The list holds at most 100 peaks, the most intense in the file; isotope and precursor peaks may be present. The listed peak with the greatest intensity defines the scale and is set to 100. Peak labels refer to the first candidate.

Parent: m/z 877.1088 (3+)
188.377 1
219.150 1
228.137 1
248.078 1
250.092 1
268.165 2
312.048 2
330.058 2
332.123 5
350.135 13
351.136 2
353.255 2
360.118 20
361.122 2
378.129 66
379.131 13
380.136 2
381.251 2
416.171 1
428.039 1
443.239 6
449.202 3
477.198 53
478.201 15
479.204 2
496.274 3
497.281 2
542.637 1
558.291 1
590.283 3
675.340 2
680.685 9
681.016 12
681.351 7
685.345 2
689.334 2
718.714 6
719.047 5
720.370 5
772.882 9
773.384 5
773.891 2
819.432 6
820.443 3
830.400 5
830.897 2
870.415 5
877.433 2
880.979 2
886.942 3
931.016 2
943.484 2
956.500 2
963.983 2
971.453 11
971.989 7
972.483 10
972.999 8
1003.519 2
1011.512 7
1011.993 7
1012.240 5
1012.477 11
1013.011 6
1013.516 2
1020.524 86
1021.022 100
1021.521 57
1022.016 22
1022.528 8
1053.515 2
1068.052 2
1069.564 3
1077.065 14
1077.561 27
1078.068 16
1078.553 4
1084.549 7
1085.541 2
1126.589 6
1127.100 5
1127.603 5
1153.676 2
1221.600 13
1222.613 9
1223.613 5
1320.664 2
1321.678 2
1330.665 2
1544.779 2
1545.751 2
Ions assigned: y4 = 443.239, y6 = 685.345, y8 = 870.415, y9 = 971.453, y10 = 1084.549, y11 = 1221.600, y12 = 1320.664, y14 = 1544.779, y14++ = 772.882, y15++ = 830.400, y16++ = 886.942, y17++ = 943.484, y18++ = 971.989, y19++ = 1020.524, y20++ = 1077.065, y21++ = 1126.589, b3 = 378.129, b4 = 477.198, b5 = 590.283, b14 = 1545.751, b18++ = 972.999, y13-H2O++ = 720.370, y19-H2O++ = 1011.512, y19-NH3++ = 1011.993, y20-H2O++ = 1068.052, b3-H2O = 360.118, b18-H2O++ = 963.983, a3 = 350.135, a4 = 449.202, LPG internal = 268.165, LPGL internal = 381.251, PGLID internal = 496.274, a3 isotope = 351.136, b3-H2O isotope = 361.122, b3 isotope = 379.131, b3 2nd isotope = 380.136, b4 isotope = 478.201, b4 2nd isotope = 479.204, y14++ isotope = 773.384, y14++ 2nd isotope = 773.891, y15++ isotope = 830.897, y18++ isotope = 972.483, y19++ isotope = 1021.022, y19++ 2nd isotope = 1021.521, y19++ 3rd isotope = 1022.016, y20++ isotope = 1077.561, y20++ 2nd isotope = 1078.068, y21++ isotope = 1127.100, y21++ 2nd isotope = 1127.603, y11 isotope = 1222.613, y11 2nd isotope = 1223.613, y12 isotope = 1321.678
Possible sequences:
#1 [Formyl]-DSFVLPGLIDSHVHLTGQQNPNGR, probability 85%
Modifications: formylation on the N-terminus | Molecular formula: C114H177N35O37 | Theoretical neutral mass: 2628.3045 Da | Share of listed intensity explained: 84% | Bonds covered: 15 of 23 | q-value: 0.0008 | Protein: Imidazolonepropionase-related amidohydrolase (CCNA_00302, A0A0H3C5L3) | Position in protein: 76-99 | Taxon: Caulobacter vibrioides | Neutral mass: 2628.305 Da | Stretches of unproven order: D1-F3, S11-H12, G17-Q18, Q19-N20, P21-R24

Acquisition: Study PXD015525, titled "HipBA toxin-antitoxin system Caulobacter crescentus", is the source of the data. The sample is from Caulobacter vibrioides NA1000. Conditions of this sample: strain: NA1000; material: cells; genotype: wild type; time: exponential phase; medium: PYE; extract: SCX fraction, IMAC phosphopeptide enrichment. The proteins were cleaved with trypsin. Data were collected with HCD fragmentation on Q Exactive.